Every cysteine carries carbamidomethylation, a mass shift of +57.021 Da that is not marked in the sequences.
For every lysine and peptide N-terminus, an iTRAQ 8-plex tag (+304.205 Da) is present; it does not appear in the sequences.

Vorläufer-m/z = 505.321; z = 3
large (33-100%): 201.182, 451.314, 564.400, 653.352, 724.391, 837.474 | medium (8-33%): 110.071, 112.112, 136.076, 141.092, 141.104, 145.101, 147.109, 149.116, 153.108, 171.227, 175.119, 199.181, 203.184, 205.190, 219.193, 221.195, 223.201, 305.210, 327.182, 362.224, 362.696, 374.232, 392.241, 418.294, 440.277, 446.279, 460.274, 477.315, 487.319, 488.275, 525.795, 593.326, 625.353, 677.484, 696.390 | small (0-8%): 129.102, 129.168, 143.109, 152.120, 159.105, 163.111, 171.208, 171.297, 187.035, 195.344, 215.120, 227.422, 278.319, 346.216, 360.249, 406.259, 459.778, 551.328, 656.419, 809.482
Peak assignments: 451.31 [y1], 564.40 [y2], 677.48 [y3], 392.24 [b1], 653.35 [b3], 724.39 [b4], 837.47 [b5], 488.28 [b2-H2O], 625.35 [a3], 809.48 [a5], 305.21 [intact tag]
Candidate peptides: {"SNFALLLK": 0.99}
Modified residues: only the fixed ones | Monoisotopic mass: 1512.9489 Da | Explained intensity: 42% | Cleavages seen: 6 of 7 | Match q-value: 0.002

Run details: The sample under study is from Capra hircus. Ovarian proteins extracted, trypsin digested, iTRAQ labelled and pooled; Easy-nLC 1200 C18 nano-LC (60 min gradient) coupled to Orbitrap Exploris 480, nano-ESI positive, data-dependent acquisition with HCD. Proteolysis was carried out with trypsin.